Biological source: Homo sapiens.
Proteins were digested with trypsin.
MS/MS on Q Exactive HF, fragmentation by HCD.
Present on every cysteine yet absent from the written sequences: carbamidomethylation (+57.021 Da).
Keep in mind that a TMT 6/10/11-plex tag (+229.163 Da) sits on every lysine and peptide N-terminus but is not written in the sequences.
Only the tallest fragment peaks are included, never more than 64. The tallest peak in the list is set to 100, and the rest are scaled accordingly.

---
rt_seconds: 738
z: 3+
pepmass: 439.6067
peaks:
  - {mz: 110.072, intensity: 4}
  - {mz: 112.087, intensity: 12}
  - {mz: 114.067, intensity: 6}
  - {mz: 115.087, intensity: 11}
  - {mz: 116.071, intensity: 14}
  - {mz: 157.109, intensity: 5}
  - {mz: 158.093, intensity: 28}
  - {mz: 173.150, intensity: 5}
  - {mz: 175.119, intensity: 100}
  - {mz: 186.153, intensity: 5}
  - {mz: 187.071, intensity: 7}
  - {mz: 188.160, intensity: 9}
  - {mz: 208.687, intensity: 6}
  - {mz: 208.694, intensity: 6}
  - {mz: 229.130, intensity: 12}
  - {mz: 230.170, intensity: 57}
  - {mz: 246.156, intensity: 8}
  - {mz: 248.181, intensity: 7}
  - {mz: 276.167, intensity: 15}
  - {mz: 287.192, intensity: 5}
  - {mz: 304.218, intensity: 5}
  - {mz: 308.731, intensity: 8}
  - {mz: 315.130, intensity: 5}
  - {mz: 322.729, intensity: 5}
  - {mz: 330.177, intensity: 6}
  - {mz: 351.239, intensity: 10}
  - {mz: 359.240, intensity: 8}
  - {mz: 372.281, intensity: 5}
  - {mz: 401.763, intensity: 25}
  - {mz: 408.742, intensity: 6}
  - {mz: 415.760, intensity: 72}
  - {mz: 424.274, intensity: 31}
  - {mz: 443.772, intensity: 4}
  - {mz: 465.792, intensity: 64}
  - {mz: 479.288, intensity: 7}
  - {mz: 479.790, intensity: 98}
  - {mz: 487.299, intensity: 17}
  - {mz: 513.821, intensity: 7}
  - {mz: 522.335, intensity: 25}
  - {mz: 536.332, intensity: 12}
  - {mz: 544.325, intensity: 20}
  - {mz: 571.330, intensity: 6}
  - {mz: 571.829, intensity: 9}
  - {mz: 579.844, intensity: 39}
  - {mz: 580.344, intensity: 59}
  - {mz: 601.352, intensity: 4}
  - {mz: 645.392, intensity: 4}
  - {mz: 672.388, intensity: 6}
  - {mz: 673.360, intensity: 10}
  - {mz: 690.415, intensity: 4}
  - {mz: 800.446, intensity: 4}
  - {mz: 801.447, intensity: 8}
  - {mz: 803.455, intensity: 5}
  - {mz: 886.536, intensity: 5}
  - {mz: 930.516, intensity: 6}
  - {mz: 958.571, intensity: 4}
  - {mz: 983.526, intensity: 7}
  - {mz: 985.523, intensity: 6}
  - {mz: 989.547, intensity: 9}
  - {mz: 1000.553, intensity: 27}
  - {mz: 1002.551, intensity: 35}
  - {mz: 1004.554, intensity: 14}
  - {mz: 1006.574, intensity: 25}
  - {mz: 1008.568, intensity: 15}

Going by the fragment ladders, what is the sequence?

With a charge of 3+, the precursor at m/z 439.6067 amounts to 1315.798 Da as a neutral molecule.

Here is the y series, read from the C-terminus and starting from water plus a proton (19.018):
y1 175.119: +156.101 = R
y2 246.156: +71.037 = A
y3 359.240: +113.084 = L/I
y4 487.299: +128.059 = Q
y 673.360: +186.061 = a gap (could be W, or A + D, or E + G, in either order)
Remaining mass between the last y ion and MH+: 643.45 = a gap (could be G + K(+229.16), after taking off the terminal +229.16, in either order)

Reading from the N-terminal end, the b series starts at a proton (1.007):
b1 287.192: +286.185 = G with the terminal +229.16
b 958.571: +671.379 = a gap, not read here
Mass difference, last b ion to MH+ minus H2O: 340.22 = a gap, not read here

Between the cleavages of b 287.192 and y 673.360, by the precursor mass: 357.26 = K(+229.16)

From these steps alone: GK[186.061]QLAR. Read L as L or I.

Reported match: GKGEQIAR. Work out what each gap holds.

GE accounts for the 186.061 gap (calc. 186.064).
Calculated mass 1315.798 Da; observed 1315.798 Da.

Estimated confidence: 99%
Fragment matches: [(112.087, "immonium R-NH3"), (157.109, "y1-H2O"), (158.093, "y1-NH3"), (175.119, "y1"), (229.130, "y2-NH3"), (230.170, "cleaved tag"), (246.156, "y2"), (287.192, "b1"), (315.130, "internal GEQ"), (322.729, "b2^2"), (351.239, "b3^2"), (359.240, "y3"), (415.760, "b4^2"), (479.790, "b5^2"), (487.299, "y4"), (536.332, "b6^2"), (672.388, "internal KGEQ"), (673.360, "y6"), (958.571, "b5")]